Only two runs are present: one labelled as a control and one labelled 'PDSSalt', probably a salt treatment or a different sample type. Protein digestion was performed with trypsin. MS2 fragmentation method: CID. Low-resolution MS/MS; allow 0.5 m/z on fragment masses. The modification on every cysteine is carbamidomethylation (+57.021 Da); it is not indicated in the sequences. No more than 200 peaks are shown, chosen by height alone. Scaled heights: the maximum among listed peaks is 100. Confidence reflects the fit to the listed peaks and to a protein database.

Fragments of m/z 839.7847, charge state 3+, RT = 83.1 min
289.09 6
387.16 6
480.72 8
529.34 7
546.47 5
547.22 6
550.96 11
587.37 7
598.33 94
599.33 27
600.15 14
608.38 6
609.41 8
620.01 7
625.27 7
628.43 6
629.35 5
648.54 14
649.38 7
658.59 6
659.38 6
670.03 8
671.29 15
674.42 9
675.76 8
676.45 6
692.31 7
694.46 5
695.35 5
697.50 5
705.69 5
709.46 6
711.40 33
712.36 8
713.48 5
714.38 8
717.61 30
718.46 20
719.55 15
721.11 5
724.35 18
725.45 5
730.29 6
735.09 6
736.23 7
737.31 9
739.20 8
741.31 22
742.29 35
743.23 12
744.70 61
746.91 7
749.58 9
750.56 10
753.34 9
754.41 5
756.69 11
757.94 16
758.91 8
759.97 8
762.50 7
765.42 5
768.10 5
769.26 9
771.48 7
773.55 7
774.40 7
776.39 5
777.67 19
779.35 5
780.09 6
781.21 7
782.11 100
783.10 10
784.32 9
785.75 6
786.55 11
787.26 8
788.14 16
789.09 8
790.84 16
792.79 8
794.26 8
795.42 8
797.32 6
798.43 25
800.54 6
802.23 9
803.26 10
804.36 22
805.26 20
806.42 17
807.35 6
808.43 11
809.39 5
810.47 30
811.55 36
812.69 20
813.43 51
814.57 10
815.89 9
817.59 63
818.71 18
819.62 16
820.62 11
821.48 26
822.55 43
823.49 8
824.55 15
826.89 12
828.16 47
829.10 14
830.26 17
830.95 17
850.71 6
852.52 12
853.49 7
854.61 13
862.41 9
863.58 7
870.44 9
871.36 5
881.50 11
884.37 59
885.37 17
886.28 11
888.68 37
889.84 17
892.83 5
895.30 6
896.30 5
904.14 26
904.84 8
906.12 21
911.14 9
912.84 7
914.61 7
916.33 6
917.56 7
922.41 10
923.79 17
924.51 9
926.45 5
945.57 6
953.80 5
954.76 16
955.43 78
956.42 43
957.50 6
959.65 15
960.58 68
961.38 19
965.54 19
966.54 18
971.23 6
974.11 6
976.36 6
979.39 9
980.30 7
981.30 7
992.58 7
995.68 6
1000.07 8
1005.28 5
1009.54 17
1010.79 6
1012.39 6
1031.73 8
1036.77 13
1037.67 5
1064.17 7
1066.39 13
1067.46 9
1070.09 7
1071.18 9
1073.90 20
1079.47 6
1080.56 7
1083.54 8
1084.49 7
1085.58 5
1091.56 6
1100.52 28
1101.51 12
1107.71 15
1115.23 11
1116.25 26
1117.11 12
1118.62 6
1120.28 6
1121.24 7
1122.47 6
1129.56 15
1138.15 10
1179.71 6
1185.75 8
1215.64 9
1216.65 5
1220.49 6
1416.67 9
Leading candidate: (ac)-ADSAAAAAAAAAQPATVGQAVIPLVNR
Confidence: 99%
Also possible: -
Modifications: acetylation on the N-terminus
Elemental formula: C108H181N33O36
Monoisotopic mass: 2516.3347 Da
Mass error: -1.0 ppm
Explained intensity: 33%
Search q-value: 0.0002
Neutral mass: 2516.332 Da
Peak identities: y2 289.09, b4 387.16, y5 598.33, y5 M+1 599.33, b8 671.29, y6 711.40, y6 M+1 712.36, b9 742.29, b9 M+1 743.23, y15^2 782.11, y7 810.47, b10 813.43, b10 M+1 814.57, y16^2 817.59, b20^2 854.61, y8 881.50, b11 884.37, b11 M+1 885.37, y18^2 888.68, b21^2 904.14, b12 955.43, b12 M+1 956.42, y20^2 959.65, b22^2 960.58, y9-NH3 992.58, y9 1009.54, b13 1083.54, b13 M+1 1084.49, b25^2 1115.23